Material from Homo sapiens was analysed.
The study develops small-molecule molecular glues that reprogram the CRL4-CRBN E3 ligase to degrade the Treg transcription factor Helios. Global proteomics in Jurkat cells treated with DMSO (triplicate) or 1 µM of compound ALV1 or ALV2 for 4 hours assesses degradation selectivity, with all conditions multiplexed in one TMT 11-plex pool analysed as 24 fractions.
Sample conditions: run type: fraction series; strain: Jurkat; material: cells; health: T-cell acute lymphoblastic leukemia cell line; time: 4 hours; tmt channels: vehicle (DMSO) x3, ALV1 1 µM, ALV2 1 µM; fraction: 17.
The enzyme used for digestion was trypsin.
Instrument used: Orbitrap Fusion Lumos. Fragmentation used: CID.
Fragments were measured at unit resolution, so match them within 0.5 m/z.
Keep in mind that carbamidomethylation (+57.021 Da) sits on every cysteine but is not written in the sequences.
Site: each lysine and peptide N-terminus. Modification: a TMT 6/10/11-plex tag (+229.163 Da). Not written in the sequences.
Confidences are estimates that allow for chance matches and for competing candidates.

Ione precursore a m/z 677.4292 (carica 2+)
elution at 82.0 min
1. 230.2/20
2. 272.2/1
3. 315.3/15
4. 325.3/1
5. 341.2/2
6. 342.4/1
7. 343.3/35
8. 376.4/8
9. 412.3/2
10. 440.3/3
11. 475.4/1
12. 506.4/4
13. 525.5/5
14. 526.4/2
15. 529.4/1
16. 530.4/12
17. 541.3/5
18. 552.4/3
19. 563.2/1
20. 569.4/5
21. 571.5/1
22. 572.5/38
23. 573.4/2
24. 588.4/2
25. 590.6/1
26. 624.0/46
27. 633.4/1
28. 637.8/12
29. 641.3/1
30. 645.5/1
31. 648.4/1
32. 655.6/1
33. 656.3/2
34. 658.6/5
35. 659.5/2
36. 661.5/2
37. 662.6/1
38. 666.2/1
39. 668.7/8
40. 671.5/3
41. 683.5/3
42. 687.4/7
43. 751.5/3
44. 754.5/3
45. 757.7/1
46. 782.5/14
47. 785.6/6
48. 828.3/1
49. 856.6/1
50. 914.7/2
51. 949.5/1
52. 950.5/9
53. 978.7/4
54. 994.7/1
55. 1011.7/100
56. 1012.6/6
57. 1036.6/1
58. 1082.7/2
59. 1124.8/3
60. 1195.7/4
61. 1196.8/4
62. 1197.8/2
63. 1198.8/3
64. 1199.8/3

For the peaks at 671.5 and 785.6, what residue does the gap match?
A difference of 114.1 is observed; it matches asparagine (N), residue mass 114.0.

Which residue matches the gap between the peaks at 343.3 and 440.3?
The observed gap, 97.0, agrees with the residue mass of proline (P), 97.1.

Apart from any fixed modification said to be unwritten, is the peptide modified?
No modification to report.

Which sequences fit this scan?
- IPENVPVK	secure

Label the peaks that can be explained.
y1 = 376.4, y2 = 475.4, y3 = 572.5, y4 = 671.5, y5 = 785.6, y7 = 1011.7, y7^2 = 506.4, b1 = 343.3, b2 = 440.3, b3 = 569.4, b4 = 683.5, b5 = 782.5, b7 = 978.7, b3-NH3 = 552.4, a1 = 315.3, a2 = 412.3, a5 = 754.5, precursor-H2O^2 = 668.7, y3 iso1 = 573.4, y7 iso1 = 1012.6